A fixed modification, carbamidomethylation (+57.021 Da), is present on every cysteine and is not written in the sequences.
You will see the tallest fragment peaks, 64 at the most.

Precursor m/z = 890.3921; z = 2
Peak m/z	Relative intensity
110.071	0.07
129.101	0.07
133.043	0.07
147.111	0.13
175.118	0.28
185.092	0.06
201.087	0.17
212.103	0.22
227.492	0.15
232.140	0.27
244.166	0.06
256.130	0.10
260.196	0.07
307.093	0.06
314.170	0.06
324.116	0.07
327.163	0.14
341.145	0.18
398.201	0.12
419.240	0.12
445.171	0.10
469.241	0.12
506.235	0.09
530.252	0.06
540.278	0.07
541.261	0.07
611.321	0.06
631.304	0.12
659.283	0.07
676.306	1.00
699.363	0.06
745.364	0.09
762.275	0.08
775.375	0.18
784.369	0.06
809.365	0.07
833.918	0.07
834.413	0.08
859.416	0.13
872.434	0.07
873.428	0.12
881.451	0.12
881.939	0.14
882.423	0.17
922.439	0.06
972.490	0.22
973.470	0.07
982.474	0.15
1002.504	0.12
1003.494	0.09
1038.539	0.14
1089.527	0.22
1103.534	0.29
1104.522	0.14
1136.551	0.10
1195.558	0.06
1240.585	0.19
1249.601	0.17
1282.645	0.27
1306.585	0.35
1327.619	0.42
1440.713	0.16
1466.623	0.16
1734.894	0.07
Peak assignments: 133.043 [Imm-C(cam)] | 175.118 [y1] | 201.087 [b2] | 232.140 [y2] | 314.170 [b3] | 445.171 [internal PTMD] | 659.283 [y6-17] | 676.306 [y6] | 775.375 [y7] | 1002.504 [y9] | 1089.527 [y10] | 1306.585 [y12] | 1466.623 [y13]
Putative peptide: EALCGCSINVPTMDGR [0.99]
Modified residues: only the fixed ones | Intensity explained: 33% | Bond coverage: 9 of 15 | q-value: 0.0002 | From protein: DnaJ homolog subfamily B member 4 (DNAJB4, Q2KIT4) | Position in protein: 260-275 | Organism: Bos taurus | Neutral mass: 1778.770 Da | Stretches of unproven order: E1-A2, G5-C6, I8-N9, P11-D14

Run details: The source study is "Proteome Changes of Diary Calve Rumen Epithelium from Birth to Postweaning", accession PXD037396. Derived from Bos taurus. Conditions of this sample: strain: Holstein; material: rumen epithelium. Proteolysis: trypsin. Fragment spectra were generated by HCD and measured on Q Exactive HF.